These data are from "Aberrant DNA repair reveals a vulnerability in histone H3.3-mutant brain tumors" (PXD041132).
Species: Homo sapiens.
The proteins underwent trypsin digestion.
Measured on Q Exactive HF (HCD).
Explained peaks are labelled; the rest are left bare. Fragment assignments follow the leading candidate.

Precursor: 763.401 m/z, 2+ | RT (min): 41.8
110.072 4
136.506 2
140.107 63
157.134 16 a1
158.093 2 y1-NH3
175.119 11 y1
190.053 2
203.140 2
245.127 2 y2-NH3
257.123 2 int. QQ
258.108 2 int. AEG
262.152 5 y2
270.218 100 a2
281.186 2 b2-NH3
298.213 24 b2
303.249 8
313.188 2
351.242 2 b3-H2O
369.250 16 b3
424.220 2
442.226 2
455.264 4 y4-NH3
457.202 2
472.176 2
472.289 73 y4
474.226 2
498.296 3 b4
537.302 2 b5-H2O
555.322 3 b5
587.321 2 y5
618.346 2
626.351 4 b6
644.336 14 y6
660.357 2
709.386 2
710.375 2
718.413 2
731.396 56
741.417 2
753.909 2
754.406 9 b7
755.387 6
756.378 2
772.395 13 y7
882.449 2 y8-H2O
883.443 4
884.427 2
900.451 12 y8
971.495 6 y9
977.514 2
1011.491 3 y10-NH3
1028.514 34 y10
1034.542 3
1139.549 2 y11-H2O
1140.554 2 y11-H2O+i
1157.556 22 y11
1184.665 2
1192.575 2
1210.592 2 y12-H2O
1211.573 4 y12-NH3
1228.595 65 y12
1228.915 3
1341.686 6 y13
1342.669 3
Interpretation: K[Propionyl]IAEGAQQGDPLSR
Probability correct: 0.85
Competing matches: nothing close
Share of listed intensity explained: 71%; Bonds covered: 12 of 13; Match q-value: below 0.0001; From protein: N-acetyl-D-glucosamine kinase (NAGK, Q9UJ70); Protein positions: 219-232; Precursor neutral mass: 1524.787 Da; Residues the ladder does not order: P11-L12